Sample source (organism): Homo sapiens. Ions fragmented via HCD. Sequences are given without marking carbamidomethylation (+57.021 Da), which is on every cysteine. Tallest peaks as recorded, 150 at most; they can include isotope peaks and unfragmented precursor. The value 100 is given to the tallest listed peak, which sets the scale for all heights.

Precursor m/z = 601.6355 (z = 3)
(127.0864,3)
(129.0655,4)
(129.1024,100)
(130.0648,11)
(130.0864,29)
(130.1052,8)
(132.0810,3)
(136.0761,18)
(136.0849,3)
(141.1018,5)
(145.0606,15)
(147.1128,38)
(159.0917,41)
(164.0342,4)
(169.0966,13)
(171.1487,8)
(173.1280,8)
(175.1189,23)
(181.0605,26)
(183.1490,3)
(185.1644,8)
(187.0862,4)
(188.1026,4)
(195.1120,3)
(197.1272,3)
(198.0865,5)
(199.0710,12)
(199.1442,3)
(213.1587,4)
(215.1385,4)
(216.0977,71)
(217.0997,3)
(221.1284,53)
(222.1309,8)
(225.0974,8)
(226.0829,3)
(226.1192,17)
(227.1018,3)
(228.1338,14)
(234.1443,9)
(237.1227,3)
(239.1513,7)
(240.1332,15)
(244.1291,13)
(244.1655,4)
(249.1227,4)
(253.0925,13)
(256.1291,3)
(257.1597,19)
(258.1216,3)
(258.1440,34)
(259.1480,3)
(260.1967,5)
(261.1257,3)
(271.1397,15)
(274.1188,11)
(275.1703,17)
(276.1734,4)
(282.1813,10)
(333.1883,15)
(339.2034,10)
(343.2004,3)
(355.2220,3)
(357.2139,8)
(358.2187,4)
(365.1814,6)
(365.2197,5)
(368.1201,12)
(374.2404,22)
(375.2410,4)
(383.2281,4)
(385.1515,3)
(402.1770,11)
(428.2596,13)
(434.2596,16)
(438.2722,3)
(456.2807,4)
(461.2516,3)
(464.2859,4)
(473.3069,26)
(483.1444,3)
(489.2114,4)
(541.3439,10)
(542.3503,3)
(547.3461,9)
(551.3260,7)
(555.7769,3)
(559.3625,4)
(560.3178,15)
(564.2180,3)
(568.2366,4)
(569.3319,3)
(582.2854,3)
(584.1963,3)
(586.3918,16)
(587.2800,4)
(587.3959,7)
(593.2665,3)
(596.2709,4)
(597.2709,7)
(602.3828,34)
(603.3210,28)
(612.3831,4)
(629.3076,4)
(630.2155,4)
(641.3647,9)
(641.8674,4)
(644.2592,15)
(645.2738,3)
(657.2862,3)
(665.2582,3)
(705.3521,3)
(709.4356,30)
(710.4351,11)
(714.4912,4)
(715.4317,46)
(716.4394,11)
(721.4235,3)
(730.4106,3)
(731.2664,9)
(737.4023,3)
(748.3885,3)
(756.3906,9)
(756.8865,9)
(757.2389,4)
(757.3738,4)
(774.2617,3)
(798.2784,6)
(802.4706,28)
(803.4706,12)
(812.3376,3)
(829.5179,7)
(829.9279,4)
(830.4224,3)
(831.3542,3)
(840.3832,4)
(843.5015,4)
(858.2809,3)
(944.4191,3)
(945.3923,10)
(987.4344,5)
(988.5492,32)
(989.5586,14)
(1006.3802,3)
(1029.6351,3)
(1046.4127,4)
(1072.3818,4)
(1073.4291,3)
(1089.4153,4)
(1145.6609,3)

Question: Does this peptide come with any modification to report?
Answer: Yes, carbamylation on the N-terminus.

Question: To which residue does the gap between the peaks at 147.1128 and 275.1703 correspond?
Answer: Gap: 128.0575 | Match: glutamine (Q) | Residue mass: 128.0586

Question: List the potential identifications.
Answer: [Carbamyl]-TFDDHDTVDKIVVQK (0.99)

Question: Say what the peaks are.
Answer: 129.1024 y1-H2O, 147.1128 y1, 258.1440 y2-NH3, 130.0864 y1-NH3, 473.3069 y4, 374.2404 y3, 257.1597 y2-H2O, 275.1703 y2, 586.3918 y5, 145.0606 b1, 368.1201 int(DDH), 274.1188 b2-H2O, 756.8865 y13++ isotope, 756.3906 y13++, 641.3647 y11++, 130.1052 y1-H2O isotope, 357.2139 y3-NH3, 587.3959 y5 isotope, 829.5179 y7, 714.4912 y6, 456.2807 y4-NH3, 829.9279 y14++, 375.2410 y3 isotope, 641.8674 y11++ isotope, 358.2187 y3-NH3 isotope, 1089.4153 b9, 276.1734 y2 isotope, 657.2862 b11-NH3++, 774.2617 b6, 1029.6351 y9, 343.2004 int(VDK), 483.1444 int(DDHD), 830.4224 y14++ isotope, 259.1480 y2-NH3 isotope

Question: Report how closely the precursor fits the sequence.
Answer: By calculation the m/z is 601.6355, which means an error of 0.0 ppm.

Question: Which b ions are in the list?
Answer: b1, b6 and b9.

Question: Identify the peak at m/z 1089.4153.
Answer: Ion: b9. m/z: 1089.4153. Corresponds to the first 9 residues (TFDDHDTVD), charge 1+.

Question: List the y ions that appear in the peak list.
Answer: y1, y2, y3, y4, y5, y6, y7, y9, y11, y13 and y14.